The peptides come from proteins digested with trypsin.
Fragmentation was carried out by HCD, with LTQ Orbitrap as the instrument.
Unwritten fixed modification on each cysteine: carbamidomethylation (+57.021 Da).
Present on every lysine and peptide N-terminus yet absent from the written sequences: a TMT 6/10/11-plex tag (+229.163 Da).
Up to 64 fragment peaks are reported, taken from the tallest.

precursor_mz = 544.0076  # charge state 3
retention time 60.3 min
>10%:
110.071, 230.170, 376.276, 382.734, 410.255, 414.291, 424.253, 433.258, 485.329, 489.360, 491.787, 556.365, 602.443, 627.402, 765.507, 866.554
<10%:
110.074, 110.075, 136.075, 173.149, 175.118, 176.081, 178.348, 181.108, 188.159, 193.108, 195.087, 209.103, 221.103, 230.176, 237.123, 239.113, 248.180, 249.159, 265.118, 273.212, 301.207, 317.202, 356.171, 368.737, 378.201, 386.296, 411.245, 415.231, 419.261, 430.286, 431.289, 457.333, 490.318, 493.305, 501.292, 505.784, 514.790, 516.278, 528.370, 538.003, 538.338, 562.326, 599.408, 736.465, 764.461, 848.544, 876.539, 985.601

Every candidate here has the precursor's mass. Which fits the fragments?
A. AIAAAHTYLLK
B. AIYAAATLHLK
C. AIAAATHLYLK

(A)

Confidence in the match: very strong
Peak labels:
- 110.071: imm H
- 136.075: imm Y
- 181.108: int. AH-CO
- 209.103: int. AH
- 221.103: int. HT-H2O
- 230.170: intact tag
- 237.123: int. TY-CO
- 239.113: int. HT
- 265.118: int. TY
- 273.212: a1
- 301.207: b1
- 376.276: y1
- 378.201: int. TYL
- 382.734: b6++
- 386.296: a2
- 414.291: b2
- 424.253: b7-H2O++
- 433.258: b7++
- 457.333: a3
- 485.329: b3
- 489.360: y2
- 493.305: y6-H2O++
- 505.784: b8-H2O++
- 514.790: b8++
- 528.370: a4
- 538.003: precursor-H2O+++
- 538.338: precursor-H2O+++ isotope
- 556.365: b4
- 562.326: b9-H2O++
- 599.408: a5
- 602.443: y3
- 627.402: b5
- 736.465: a6
- 764.461: b6
- 765.507: y4
- 848.544: y5-H2O
- 866.554: y5
- 985.601: y6-H2O